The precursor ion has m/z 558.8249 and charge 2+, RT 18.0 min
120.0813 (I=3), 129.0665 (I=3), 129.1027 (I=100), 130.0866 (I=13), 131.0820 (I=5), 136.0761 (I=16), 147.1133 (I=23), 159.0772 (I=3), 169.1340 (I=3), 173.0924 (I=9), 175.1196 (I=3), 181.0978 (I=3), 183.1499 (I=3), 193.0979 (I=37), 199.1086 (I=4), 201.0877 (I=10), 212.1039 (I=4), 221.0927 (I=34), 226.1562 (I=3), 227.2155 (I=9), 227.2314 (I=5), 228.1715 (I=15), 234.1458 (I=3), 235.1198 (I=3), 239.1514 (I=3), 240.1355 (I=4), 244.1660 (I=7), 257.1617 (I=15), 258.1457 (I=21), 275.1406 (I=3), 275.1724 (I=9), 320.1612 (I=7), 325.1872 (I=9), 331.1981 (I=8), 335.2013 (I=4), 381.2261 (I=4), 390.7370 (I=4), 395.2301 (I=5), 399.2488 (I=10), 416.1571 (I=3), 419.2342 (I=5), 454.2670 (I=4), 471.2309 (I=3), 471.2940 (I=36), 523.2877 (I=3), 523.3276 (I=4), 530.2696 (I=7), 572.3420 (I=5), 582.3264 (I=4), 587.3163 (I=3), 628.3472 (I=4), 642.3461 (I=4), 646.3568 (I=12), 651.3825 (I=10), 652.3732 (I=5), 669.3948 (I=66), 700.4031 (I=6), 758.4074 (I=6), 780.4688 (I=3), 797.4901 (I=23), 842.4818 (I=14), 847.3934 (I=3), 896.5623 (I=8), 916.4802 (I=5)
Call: GYVKPTPVQK - 99%
Mods: none | Calculated mass: 1115.6339 Da | Share of listed intensity explained: 78% | Cleavages seen: 7 of 9 | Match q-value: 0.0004 | Species: Danio rerio | Precursor neutral mass: 1115.635 Da | Termini: one end was not made by the enzyme | Residues whose order the peaks leave open: G1-Y2, P7-V8
Peak identities:
120.0813 (I=3) = ?, 129.0665 (I=3) = ?, 129.1027 (I=100) = y(1)-H2O, 130.0866 (I=13) = y(1)-NH3, 131.0820 (I=5) = ?, 136.0761 (I=16) = imm. Y, 147.1133 (I=23) = y(1), 159.0772 (I=3) = ?, 169.1340 (I=3) = ?, 173.0924 (I=9) = ?, 175.1196 (I=3) = ?, 181.0978 (I=3) = internal PT-H2O, 183.1499 (I=3) = ?, 193.0979 (I=37) = a(2), 199.1086 (I=4) = internal PT, 201.0877 (I=10) = ?, 212.1039 (I=4) = ?, 221.0927 (I=34) = b(2), 226.1562 (I=3) = internal KP, 227.2155 (I=9) = ?, 227.2314 (I=5) = ?, 228.1715 (I=15) = internal VK, 234.1458 (I=3) = ?, 235.1198 (I=3) = ?, 239.1514 (I=3) = ?, 240.1355 (I=4) = ?, 244.1660 (I=7) = ?, 257.1617 (I=15) = y(2)-H2O, 258.1457 (I=21) = y(2)-NH3, 275.1406 (I=3) = ?, 275.1724 (I=9) = y(2), 320.1612 (I=7) = b(3), 325.1872 (I=9) = internal PVQ, 331.1981 (I=8) = ?, 335.2013 (I=4) = y(6)++, 381.2261 (I=4) = ?, 390.7370 (I=4) = y(7)-NH3++, 395.2301 (I=5) = internal PTPV, 399.2488 (I=10) = y(7)++, 416.1571 (I=3) = ?, 419.2342 (I=5) = ?, 454.2670 (I=4) = y(4)-NH3, 471.2309 (I=3) = ?, 471.2940 (I=36) = y(4), 523.2877 (I=3) = internal PTPVQ, 523.3276 (I=4) = ?, 530.2696 (I=7) = ?, 572.3420 (I=5) = y(5), 582.3264 (I=4) = ?, 587.3163 (I=3) = ?, 628.3472 (I=4) = b(6)-H2O, 642.3461 (I=4) = ?, 646.3568 (I=12) = b(6), 651.3825 (I=10) = y(6)-H2O, 652.3732 (I=5) = y(6)-NH3, 669.3948 (I=66) = y(6), 700.4031 (I=6) = ?, 758.4074 (I=6) = ?, 780.4688 (I=3) = y(7)-NH3, 797.4901 (I=23) = y(7), 842.4818 (I=14) = b(8), 847.3934 (I=3) = ?, 896.5623 (I=8) = y(8), 916.4802 (I=5) = ?

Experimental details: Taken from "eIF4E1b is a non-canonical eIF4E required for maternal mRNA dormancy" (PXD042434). Species of origin: Danio rerio. Anti-GFP agarose immunoprecipitation from oocyte or embryo lysates, on-bead tryptic digestion; nanoLC (PepMap C18, 120 min gradient) on Orbitrap Exploris 480 or Orbitrap Eclipse with FAIMS, data-dependent acquisition. Digestion: trypsin. Precursors were fragmented using HCD.